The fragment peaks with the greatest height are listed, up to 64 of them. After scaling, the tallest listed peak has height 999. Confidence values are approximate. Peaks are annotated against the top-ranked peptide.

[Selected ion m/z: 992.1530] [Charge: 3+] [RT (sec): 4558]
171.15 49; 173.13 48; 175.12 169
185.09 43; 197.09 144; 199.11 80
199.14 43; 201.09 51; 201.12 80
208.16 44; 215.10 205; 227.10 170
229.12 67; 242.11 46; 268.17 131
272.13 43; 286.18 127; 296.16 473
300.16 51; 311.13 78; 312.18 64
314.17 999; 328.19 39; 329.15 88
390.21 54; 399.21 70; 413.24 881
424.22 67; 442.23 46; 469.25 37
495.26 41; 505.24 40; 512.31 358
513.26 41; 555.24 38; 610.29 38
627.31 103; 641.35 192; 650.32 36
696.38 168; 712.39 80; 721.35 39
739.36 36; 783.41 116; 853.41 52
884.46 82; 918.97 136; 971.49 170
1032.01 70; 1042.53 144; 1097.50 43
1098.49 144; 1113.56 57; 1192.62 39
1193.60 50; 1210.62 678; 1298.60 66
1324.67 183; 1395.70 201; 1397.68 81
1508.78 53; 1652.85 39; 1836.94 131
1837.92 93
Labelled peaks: 175.12 -> y(1), 312.18 -> y(2), 399.21 -> y(3), 696.38 -> y(6), 884.46 -> y(8), 971.49 -> y(9), 1042.53 -> y(10), 1113.56 -> y(11), 1210.62 -> y(12), 1324.67 -> y(13), 1395.70 -> y(14), 1508.78 -> y(15), 1652.85 -> y(17), 1836.94 -> y(19), 918.97 -> y(19)²⁺, 1032.01 -> y(21)²⁺, 215.10 -> b(2), 314.17 -> b(3), 413.24 -> b(4), 512.31 -> b(5), 641.35 -> b(6), 712.39 -> b(7), 1192.62 -> y(12)-H2O, 1193.60 -> y(12)-NH3, 197.09 -> b(2)-H2O, 296.16 -> b(3)-H2O, 286.18 -> a(3), 171.15 -> int VV-CO, 173.13 -> int TV-CO, 185.09 -> int PS, 199.11 -> int EP-CO, 199.14 -> int VV, 201.09 -> int EA, 201.12 -> int TV, 227.10 -> int EP, 229.12 -> int VE, 242.11 -> int PSG, 272.13 -> int EAA, 300.16 -> int VEA, 328.19 -> int VVE, 329.15 -> int PSGS, 442.23 -> int PSGSI, 513.26 -> int PSGSIA, 555.24 -> int PEPSGS
Sequence: [+42.0106]-ATVVVEAAEPEPSGSIANPAASTSPSLSHR
Reliability: 99%
Not ruled out: none
Calculated mass: 2973.4680 Da
Precursor error: -10.3 ppm
Backbone bonds with an ion: 21 of 29
Protein: Microtubule associated protein 1B (MAP1B, A0ABI7Y8G7)
Position in protein: 2-31
Precursor neutral mass: 2973.437 Da
Residues whose order the peaks leave open: A1-T2, A8-E9, P10-E11, P12-S13, G14-S15, T23-S24, P25-L27

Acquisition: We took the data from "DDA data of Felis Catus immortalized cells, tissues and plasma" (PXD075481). Sampled organism(s): Felis catus. Recorded for this sample: material: brain tissue; health: healthy. Digested with trypsin. The mass spectrometer used was Q Exactive HF, with HCD as the fragmentation method.